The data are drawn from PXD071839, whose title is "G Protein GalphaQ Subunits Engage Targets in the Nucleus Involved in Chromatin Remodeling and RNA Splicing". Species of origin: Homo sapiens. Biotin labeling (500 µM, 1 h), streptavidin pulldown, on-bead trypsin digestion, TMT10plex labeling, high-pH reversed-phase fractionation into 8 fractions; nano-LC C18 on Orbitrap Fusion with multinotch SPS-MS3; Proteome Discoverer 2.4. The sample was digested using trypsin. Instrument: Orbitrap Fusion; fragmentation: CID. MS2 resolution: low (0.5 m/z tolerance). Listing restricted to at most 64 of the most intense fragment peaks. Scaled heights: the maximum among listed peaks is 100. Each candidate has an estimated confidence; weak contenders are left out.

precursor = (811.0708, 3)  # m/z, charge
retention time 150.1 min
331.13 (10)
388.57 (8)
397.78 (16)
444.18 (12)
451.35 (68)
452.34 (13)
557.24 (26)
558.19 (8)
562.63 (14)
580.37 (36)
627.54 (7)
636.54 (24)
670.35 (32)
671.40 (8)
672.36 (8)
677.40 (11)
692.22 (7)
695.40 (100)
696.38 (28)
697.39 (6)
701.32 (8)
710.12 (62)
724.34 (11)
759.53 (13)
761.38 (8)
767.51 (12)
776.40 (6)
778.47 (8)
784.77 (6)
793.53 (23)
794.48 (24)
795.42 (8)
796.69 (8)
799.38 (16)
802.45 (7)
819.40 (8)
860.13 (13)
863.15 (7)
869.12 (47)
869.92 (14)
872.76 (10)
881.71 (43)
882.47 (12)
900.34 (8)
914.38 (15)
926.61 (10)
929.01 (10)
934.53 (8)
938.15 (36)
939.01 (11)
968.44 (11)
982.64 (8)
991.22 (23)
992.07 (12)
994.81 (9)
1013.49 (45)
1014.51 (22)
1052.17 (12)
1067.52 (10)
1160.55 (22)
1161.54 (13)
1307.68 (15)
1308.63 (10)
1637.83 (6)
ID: [+42.0106]-AAGSDLLDEVFFNSEVDEK[+304.2071] (0.99)
Formula: C101[13C]7H164N22[15N]2O39; Precursor error: +5.9 ppm; Explained intensity: 76%; Cleavages seen: 12 of 18; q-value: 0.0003; Source protein: Transcription initiation factor TFIID subunit 4 (TAF4, O00268); Position in protein: 2-20; Organism: Homo sapiens; Neutral mass: 2430.191 Da
Peaks accounted for: y1 (451.35); y2 (580.37); y3 (695.40); y4 (794.48); y4^2+ (397.78); y8^2+ (636.54); y9^2+ (710.12); y10^2+ (759.53); y12^2+ (881.71); y13^2+ (938.15); y14^2+ (994.81); y15^2+ (1052.17); b5 (444.18); b6 (557.24); b7 (670.35); b9 (914.38); b10 (1013.49); b11 (1160.55); b12 (1307.68); b15 (1637.83); b15^2+ (819.40); b16^2+ (869.12); b17^2+ (926.61); b18^2+ (991.22); y3-H2O (677.40); y4-H2O (776.40); y13-H2O^2+ (929.01); b16-H2O^2+ (860.13); y9-NH3^2+ or y9-H2O^2+ (701.32); y1 M+1 (452.34); b6 M+1 (558.19); b7 M+1 (671.40); y3 M+1 (696.38); y4 M+1 (795.42); b10 M+1 (1014.51); b11 M+1 (1161.54); b12 M+1 (1308.63)